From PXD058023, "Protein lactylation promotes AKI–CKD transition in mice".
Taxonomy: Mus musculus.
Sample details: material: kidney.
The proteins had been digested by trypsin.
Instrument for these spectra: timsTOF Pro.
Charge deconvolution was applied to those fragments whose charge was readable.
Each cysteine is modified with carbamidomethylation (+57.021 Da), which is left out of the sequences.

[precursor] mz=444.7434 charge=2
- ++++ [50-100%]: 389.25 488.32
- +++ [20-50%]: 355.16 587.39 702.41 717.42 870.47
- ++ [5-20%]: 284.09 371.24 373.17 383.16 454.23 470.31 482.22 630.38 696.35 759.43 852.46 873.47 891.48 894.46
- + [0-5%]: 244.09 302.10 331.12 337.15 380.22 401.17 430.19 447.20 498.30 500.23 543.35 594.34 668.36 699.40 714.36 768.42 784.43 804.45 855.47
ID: EGDVVK(+86.04)R
Match probability: 0.90
Modified residues: hydroxyisobutyrylation on K6
Chemical formula: C37H65N11O14
Calculated monoisotopic mass: 887.4712 Da
Intensity explained: 66%
From protein: ATP synthase F(1) complex subunit alpha, mitochondrial (Atp5f1a, Q03265)
Species: Mus musculus
Order not fixed by the main ion series: none
Identified fragments: b3-H2O at 284.09 | b3 at 302.10 | y2-H2O at 371.24 | a4 at 373.17 | y6(2+) at 380.22 | b4-H2O at 383.16 | y2 at 389.25 | b4 at 401.17 | y3-H2O at 470.31 | b5-H2O at 482.22 | y3 at 488.32 | b5 at 500.23 | y4 at 587.39 | b6-H2O at 696.35 | y5 at 702.41 | b6 at 714.36 | y6 at 759.43